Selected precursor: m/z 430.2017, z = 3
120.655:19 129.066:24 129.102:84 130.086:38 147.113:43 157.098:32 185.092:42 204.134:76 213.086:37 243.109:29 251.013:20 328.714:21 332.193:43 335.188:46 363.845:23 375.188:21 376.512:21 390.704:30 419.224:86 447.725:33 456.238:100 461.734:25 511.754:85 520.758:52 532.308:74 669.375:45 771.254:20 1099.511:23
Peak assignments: 147.113 = y1, 204.134 = y2, 332.193 = y3, 419.224 = y4, 532.308 = y5, 669.375 = y6, 335.188 = y6(2+), 456.238 = y9(2+), 520.758 = y10(2+), 129.102 = y1-H2O, 130.086 = y1-NH3, 390.704 = y7-NH3(2+), 447.725 = y9-NH3(2+), 511.754 = y10-H2O(2+), 185.092 = b2-CH4SO, 243.109 = GGQ internal
Candidates, best first: {"M[Oxidation]TEGGQHLSQGK": 0.99}
Modifications: oxidation on M1 | Chemical formula: C51H85N17O20S | Bond coverage: 8 of 11 | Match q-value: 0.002 | Organism: Marchantia polymorpha | Peptide ends: one end was not made by the enzyme | Residues the ladder does not order: M1-T2, G4-Q6

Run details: The sample is from Marchantia polymorpha. Digested with trypsin. Tandem mass spectra were obtained on Orbitrap Exploris 480 by means of HCD fragmentation.